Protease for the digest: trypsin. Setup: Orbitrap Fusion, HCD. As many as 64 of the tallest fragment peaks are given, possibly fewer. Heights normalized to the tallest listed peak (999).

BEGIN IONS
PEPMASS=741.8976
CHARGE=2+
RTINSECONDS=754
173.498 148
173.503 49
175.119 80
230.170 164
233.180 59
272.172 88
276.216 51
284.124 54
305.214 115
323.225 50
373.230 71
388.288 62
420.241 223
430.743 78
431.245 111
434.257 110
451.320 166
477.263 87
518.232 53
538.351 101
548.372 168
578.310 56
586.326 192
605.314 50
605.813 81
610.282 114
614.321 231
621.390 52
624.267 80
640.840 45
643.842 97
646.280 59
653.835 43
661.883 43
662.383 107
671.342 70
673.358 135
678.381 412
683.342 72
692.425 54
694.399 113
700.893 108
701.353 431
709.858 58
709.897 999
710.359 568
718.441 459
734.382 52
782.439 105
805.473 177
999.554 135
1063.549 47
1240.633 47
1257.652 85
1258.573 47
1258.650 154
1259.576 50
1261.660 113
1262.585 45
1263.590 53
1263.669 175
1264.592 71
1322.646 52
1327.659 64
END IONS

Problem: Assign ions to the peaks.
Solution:
451.32  y1
538.35  y2
782.44  y4
1063.55  y7
420.24  b1
477.26  b2
614.32  b3
701.35  b4
621.39  y3-CH4SO
718.44  y4-CH4SO
805.47  y5-CH4SO
999.55  y7-CH4SO
683.34  b4-H2O
586.33  a3
673.36  a4
709.90  prec-CH4SO++
305.21  tag ion

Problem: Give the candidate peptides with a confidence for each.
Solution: (+304.21)-DGHSPM(+15.99)SK(+304.21) (prob. 0.99)

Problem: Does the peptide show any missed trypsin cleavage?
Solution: There are none.

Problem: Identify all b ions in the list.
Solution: b1, b2, b3 and b4.

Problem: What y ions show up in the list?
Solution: y1, y2, y4 and y7.